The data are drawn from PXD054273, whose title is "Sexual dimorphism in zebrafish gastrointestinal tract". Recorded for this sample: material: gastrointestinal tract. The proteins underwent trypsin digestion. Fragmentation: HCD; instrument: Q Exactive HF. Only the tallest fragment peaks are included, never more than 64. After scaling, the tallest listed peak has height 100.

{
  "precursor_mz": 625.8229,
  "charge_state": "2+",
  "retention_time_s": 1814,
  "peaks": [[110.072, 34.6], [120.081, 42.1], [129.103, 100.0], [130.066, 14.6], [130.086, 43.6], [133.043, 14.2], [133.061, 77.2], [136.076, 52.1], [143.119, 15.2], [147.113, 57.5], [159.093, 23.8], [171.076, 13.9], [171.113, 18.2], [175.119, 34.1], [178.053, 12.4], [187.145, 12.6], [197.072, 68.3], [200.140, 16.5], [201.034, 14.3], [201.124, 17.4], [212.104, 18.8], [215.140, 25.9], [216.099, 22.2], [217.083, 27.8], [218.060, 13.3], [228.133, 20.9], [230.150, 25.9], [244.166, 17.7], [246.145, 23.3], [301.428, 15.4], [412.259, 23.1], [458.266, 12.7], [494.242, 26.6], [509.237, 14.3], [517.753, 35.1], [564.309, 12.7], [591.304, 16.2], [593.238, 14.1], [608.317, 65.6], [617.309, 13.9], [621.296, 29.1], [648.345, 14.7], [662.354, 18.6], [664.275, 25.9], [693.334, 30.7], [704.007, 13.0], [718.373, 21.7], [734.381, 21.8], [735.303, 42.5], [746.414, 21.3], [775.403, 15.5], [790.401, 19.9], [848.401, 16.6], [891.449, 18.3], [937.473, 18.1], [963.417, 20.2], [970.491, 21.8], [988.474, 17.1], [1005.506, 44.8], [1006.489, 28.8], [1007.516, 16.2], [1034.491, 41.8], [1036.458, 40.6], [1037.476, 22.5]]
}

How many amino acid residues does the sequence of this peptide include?
11 residues.

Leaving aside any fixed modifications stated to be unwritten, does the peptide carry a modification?
No, there is none to report.

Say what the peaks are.
120.08 immonium F, 133.06 y1, 228.13 y2-H2O, 230.15 b2, 246.15 y2, 458.27 b4, 494.24 b9-H2O²⁺, 617.31 parent-NH3²⁺, 662.35 b6, 790.40 b7, 891.45 b8, 988.47 b9-NH3, 1005.51 b9

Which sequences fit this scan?
TKVEGFQTNIN
Match confidence: near certain
Runners-up: n/a

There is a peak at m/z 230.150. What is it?
What appears at m/z 230.150 is b2, namely the first 2 residues (TK), charge 1+.

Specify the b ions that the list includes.
b2, b4, b6, b7, b8 and b9.